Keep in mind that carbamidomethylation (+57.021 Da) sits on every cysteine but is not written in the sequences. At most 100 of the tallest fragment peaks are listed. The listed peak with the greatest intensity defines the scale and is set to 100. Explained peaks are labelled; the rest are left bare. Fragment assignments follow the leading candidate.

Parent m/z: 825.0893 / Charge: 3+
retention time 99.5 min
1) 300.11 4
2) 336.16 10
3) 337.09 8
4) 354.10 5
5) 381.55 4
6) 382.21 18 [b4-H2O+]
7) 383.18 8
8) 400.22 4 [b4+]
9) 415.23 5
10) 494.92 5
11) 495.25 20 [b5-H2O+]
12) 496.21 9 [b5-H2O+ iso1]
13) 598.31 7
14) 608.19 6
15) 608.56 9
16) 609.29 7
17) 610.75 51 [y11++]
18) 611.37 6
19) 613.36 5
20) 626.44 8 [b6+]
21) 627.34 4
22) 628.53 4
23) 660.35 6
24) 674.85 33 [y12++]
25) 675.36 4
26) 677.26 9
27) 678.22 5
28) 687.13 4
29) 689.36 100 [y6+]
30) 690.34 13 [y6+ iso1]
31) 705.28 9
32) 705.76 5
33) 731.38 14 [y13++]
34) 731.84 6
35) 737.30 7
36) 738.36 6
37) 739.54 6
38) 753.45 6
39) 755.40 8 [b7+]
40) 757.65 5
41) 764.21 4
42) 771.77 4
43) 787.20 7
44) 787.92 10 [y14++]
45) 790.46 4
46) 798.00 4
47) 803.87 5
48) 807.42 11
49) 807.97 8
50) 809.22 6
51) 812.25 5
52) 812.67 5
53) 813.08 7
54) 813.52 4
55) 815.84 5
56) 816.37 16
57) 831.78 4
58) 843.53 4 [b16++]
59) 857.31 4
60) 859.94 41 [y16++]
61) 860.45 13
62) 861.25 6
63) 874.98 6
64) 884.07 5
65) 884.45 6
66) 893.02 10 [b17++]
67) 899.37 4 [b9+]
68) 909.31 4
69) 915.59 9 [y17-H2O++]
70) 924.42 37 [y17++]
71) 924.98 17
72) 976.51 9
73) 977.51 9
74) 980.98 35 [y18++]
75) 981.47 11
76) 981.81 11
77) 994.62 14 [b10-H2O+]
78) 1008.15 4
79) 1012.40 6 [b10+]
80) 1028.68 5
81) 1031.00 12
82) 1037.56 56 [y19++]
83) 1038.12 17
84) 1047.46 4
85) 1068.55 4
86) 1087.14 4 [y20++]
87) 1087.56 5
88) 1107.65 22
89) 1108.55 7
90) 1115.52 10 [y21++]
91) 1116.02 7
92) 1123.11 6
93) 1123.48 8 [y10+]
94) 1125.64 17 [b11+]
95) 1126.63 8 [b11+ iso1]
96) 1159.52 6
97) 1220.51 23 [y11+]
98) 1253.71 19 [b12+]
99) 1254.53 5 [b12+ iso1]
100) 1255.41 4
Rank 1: ENGVLLEGSLLKPSM[+15.9949]TVPGVECK [confident, 99%]
Modifications: oxidation on M15; Formula: C106H181N27O36S2; Precursor mass error: -5.8 ppm; Bond coverage: 13 of 22; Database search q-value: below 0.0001; From protein: Fructose-bisphosphate aldolase (AB1Y20_009812, A0AB34K5M0); Residues: 252-274; Residues whose order the peaks leave open: E1-N2, G8-S9, S14-T16, P18-K23

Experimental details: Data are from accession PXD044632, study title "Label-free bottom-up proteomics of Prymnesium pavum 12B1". The sample material stems from Prymnesium parvum. Recorded for this sample: strain: 12B1; material: lyophilized cell pellet; extract: tryptic peptides (urea/SDS lysate). Proteins were subjected to digestion with trypsin. The measurements used Orbitrap Fusion as the mass spectrometer and CID for fragmentation. Low-resolution MS/MS; allow 0.5 m/z on fragment masses.